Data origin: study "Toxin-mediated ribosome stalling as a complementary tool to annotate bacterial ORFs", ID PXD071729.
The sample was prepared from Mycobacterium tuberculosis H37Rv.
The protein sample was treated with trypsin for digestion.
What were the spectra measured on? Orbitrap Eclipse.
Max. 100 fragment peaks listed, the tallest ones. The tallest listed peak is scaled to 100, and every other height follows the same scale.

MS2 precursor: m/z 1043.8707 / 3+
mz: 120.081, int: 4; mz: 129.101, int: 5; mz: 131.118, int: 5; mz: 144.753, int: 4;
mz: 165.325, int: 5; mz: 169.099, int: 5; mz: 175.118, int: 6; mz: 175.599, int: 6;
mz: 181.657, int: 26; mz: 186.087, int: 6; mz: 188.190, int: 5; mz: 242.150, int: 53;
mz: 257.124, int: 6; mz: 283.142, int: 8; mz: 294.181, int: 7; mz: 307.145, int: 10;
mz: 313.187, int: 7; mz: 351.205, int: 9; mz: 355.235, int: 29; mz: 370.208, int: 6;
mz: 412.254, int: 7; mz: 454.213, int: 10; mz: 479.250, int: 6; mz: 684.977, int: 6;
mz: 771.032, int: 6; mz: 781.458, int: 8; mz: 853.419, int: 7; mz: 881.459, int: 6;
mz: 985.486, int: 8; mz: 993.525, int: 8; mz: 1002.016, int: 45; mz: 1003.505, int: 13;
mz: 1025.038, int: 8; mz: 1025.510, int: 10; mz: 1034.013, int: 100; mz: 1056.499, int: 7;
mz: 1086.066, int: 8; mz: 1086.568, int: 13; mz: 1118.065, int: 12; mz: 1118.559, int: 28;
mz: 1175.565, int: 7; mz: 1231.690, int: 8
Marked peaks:
307.145  y2
454.213  y3
985.486  y18++
1034.013  y19++
1118.065  y21++
242.150  b2
355.235  b3
781.458  b8
129.101  y1-H2O
1002.016  y19-CH4SO++
1025.510  y19-NH3++
1086.066  y21-CH4SO++
169.099  int. PA
186.087  int. GQ
257.124  int. AGQ
283.142  int. ANP
294.181  int. PPV
351.205  int. PPVG
370.208  int. ALGQ
412.254  int. QIVA
120.081  imm. F
1086.568  y21-CH4SO++ M+1
1118.559  y21++ M+1
Ranked matches:
1) LQIVAGQANPAPPVGPALGQHGVNIM[+15.9949]EFC[+57.0215]K: high
Error: +0.1 ppm
Share of listed intensity explained: 73%
Cleavages seen: 8 of 29
Source protein: Large ribosomal subunit protein uL11 (rplK, P9WHE5)
Stretches of unproven order: L1-Q2, V4-A8, P10-A11, P13-E27, C29-K30